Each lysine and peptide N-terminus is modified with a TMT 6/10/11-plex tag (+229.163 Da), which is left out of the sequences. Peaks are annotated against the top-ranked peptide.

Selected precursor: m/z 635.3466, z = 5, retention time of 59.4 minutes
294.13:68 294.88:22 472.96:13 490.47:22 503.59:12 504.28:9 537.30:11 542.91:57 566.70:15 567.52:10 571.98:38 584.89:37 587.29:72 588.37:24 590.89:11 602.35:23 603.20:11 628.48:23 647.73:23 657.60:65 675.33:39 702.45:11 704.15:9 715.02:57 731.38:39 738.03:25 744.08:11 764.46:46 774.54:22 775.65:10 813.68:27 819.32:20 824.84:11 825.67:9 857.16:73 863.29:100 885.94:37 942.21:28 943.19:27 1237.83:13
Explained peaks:
- y6^2, 472.96
- y2, 490.47
- b8^2, 537.30
- y3, 587.29
- y3 M+1, 588.37
- y9^2, 602.35
- y11^2, 702.45
- y12^2, 731.38
- y13^2, 774.54
- b14^2, 813.68
- b15^2, 857.16
- b16^2, 885.94
- b17^2, 942.21
Likeliest peptide: EVSSRPSTPGLSVVSGISATSEDIPNK
P(correct): 90%
Molecular formula: C130[13C]8H232N34[15N]2O48
Bond coverage: 9 of 26
Protein's organism: Homo sapiens
Order not fixed by the main ion series: E1-T8, P9-V14, A19-S21, E22-I24, N26-K27

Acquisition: Organism(s): Homo sapiens. Protein cleavage by trypsin. Instrument = LTQ Orbitrap; fragmentation = CID. Fragment masses are of low resolution, good to about 0.5 m/z.